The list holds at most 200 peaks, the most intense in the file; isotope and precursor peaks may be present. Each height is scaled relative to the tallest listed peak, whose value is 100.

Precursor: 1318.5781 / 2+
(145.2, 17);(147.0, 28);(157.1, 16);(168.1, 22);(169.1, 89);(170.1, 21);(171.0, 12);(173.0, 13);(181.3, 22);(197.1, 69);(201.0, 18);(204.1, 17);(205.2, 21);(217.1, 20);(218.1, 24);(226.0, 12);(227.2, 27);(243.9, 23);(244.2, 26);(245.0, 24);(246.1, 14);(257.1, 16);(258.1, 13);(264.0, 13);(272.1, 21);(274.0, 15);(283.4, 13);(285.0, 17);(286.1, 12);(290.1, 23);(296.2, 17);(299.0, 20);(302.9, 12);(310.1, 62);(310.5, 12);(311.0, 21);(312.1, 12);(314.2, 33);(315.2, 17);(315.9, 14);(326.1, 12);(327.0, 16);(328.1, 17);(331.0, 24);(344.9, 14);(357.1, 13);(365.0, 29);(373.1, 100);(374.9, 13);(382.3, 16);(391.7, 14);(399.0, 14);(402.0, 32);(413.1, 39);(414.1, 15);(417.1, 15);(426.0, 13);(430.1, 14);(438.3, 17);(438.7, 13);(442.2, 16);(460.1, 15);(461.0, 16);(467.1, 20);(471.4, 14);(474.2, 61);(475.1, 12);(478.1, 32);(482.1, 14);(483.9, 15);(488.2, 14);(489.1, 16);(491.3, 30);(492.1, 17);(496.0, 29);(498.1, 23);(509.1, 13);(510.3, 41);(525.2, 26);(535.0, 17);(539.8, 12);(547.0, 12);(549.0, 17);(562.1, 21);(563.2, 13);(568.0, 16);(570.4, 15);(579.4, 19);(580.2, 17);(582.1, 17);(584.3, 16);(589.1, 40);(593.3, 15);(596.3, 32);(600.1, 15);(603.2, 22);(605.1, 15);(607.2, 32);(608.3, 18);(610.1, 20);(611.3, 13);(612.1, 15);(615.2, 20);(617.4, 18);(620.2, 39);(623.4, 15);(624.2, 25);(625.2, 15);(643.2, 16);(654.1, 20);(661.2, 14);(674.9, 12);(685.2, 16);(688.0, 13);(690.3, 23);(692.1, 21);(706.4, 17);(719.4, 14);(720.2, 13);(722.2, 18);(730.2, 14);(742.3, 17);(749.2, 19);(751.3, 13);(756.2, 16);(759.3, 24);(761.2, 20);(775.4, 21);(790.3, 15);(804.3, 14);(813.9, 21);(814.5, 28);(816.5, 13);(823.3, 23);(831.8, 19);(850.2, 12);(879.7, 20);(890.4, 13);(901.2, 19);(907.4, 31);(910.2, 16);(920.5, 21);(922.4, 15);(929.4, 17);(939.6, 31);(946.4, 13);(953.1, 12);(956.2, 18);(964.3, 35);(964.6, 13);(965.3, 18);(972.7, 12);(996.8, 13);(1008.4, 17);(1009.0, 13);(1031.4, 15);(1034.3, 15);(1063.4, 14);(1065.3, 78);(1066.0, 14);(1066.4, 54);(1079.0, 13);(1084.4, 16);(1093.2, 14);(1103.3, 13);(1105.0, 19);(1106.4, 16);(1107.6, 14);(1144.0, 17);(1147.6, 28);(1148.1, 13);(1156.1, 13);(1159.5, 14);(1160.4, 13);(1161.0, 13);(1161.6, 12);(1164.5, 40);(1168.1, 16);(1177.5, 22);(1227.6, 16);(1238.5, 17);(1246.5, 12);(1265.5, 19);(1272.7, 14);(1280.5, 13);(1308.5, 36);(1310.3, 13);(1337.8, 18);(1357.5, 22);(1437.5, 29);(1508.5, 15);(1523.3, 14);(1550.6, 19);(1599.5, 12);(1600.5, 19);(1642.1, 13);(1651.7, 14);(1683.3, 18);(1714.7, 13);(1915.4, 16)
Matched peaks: 147.0 -> y1 +K; 373.1 -> y3 +PE; 474.2 -> y4 +T; 589.1 -> y5 +D; 690.3 -> y6 +T; 850.2 -> y7 +C(cam); 907.4 -> y8 +G; 1065.3 -> y10 +GT; 1308.5 -> y12 +NE; 1437.5 -> y13 +E; 719.4 -> y13^2; 1600.5 -> y14 +Y; 1714.7 -> y15 +N; 201.0 -> b2 +C(pyrocam)G; 314.2 -> b3 +L; 413.1 -> b4 +V; 510.3 -> b5 +P; 722.2 -> b7 +VL; 922.4 -> b9 +AE; 173.0 -> a2; 1008.4 -> y9 or a10; 414.1 -> b4 isotope; 475.1 -> y4 isotope
Putative peptide: C(pyrocam)GLVPVLAENYENEGTGC(cam)TDTPEK
Chance of being right: 75%

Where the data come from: Protease: trypsin. The peptide ions were fragmented by HCD. MS2 resolution: low (0.5 m/z tolerance).